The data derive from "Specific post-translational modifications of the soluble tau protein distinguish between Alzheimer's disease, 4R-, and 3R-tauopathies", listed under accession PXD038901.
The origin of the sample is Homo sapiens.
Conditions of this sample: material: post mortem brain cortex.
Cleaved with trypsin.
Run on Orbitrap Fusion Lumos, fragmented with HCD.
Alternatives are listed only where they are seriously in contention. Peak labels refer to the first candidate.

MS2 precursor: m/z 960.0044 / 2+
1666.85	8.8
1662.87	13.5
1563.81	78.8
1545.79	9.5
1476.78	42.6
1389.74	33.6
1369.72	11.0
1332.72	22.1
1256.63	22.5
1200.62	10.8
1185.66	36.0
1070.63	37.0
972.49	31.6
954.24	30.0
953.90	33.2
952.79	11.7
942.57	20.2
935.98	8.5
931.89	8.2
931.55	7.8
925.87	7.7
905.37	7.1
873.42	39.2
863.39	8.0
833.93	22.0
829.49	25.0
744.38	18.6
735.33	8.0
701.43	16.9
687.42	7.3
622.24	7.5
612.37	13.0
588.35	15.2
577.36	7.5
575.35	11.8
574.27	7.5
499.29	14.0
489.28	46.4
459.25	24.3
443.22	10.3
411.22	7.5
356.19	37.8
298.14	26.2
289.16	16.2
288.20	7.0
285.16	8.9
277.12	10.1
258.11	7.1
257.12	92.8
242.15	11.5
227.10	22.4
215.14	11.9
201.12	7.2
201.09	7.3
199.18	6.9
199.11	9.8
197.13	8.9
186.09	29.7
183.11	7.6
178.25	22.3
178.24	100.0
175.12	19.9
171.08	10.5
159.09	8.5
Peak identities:
175.12 → y_1 +R
289.16 → y_3 +GG
489.28 → y_5 +SL
588.35 → y_6 +V
701.43 → y_7 +L
829.49 → y_8 +Q
942.57 → y_9 +I
1070.63 → y_11 +GA
1185.66 → y_12 +D
1332.72 → y_13 +F
1389.74 → y_14 +G
1476.78 → y_15 +S
1563.81 → y_16 +S
1662.87 → y_17 +V
186.09 → b_2 +(+43.01)-AA
257.12 → b_3 +A
356.19 → b_4 +V
443.22 → b_5 +S
1545.79 → y_16-H2O
183.11 → int. SL-H2O
201.12 → int. SL
242.15 → int. IQ
Leading candidate: (+43.01)-AAAVSSGFDGAIQLVSLGGR (high)
Chemical formula: C82H135N25O28
Calculated mass: 1917.9908 Da
Error: +1.8 ppm
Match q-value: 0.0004
Observed mass: 1917.994 Da
Order not shown by the fragments: A1-A2, G10-A11, S16-L17